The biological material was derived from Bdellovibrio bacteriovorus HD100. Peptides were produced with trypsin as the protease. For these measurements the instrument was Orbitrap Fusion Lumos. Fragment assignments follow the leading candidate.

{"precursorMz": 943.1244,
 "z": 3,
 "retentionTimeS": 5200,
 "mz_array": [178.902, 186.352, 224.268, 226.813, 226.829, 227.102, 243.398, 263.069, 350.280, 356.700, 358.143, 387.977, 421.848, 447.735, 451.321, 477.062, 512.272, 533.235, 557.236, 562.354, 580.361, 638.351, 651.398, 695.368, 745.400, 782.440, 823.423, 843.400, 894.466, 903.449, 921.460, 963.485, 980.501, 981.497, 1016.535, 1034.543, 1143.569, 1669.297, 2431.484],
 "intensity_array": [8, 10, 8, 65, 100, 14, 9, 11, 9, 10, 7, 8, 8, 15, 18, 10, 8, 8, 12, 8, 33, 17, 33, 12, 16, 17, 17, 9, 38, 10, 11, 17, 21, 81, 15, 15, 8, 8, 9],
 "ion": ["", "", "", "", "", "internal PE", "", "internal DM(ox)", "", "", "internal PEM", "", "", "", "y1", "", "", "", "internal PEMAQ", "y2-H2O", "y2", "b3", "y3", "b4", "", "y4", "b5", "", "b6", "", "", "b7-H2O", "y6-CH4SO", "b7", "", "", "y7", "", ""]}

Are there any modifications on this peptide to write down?
The answer is yes: a TMTpro tag on the N-terminus, oxidation on M16 and a TMTpro tag on K20.

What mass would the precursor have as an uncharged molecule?
That works out to 2826.351 Da: (m/z − 1.00728) × 3.

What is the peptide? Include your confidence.
(tmtpro)-DAFGQASPEMAQFVDM(ox)MAEK(tmtpro) - 0.95